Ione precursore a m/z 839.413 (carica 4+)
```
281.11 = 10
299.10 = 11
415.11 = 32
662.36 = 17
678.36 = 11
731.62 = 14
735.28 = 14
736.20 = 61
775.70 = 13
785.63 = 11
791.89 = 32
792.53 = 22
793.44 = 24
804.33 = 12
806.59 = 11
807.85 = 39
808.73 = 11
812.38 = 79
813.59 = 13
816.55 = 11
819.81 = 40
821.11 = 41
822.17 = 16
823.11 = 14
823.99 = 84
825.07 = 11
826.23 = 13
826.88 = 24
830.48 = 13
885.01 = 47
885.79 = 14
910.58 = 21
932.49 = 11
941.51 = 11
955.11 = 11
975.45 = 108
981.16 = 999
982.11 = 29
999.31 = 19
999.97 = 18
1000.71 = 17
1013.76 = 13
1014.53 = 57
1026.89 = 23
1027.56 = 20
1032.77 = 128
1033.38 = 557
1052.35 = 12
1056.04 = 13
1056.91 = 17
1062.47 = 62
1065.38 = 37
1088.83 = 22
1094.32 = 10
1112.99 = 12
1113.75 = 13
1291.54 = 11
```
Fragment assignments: [(791.89, "y13++"), (885.01, "y15++ +SV"), (981.16, "y25+++"), (1032.77, "y27+++ +GV"), (975.45, "b26+++")]
Leading candidate: (+57.02)-NSGVPDDIFKLDDLSVLDLSHNQLTEC(+57.02)PR (confidence 50%)
Precursor neutral mass: 3353.623 Da

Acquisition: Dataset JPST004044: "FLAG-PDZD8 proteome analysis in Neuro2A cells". Taxonomy: Mus musculus. Recorded for this sample: strain: Neuro2A; material: cells; extract: FLAG immunoprecipitate. Digest: trypsin. Instrument used: LTQ Orbitrap. Fragment tolerance: 0.5 m/z.